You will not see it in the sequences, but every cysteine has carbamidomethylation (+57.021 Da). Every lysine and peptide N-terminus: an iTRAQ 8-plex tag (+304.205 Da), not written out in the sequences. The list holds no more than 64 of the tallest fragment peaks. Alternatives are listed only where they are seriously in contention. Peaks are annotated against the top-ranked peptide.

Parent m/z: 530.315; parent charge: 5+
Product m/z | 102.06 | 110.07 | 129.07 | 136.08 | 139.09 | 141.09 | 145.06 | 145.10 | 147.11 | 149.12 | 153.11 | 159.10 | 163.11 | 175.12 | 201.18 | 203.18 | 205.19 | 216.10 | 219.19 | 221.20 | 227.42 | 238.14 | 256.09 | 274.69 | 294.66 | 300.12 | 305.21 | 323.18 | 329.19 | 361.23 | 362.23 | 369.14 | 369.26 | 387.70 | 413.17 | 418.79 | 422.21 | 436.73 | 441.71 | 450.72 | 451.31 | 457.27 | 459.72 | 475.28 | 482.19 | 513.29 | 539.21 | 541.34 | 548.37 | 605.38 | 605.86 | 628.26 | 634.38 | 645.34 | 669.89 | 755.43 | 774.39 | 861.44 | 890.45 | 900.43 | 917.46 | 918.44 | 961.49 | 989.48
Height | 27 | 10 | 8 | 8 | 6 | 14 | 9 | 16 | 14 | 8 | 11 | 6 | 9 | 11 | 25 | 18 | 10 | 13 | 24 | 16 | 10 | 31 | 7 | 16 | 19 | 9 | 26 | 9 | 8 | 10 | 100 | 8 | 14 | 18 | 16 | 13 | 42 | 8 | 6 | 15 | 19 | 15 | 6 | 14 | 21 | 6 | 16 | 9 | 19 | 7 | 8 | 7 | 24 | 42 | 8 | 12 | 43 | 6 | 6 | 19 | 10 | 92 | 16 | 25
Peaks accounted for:
102.06  E immonium
274.69  y2++
305.21  tag ion
369.26  b1++
418.79  b2++
451.31  y1
541.34  b5++
548.37  y2
605.86  b6++
634.38  b7++
669.89  b8++
ID: KVSSAEGAAKEEPK
Match probability: 90%
Calculated monoisotopic mass: 2646.5627 Da
Share of listed intensity explained: 17%
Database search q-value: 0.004
Precursor neutral mass: 2646.539 Da
Stretches of unproven order: S3-A5, A9-E12

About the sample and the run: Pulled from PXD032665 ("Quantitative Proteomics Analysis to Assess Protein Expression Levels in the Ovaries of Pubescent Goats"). The specimen is from Capra hircus. Recorded for this sample: strain: Anhui white goat; material: ovary; itraq mix: prepubertal and pubertal ovaries. Peptides were generated by digestion with trypsin. The spectra were recorded on Q Exactive HF.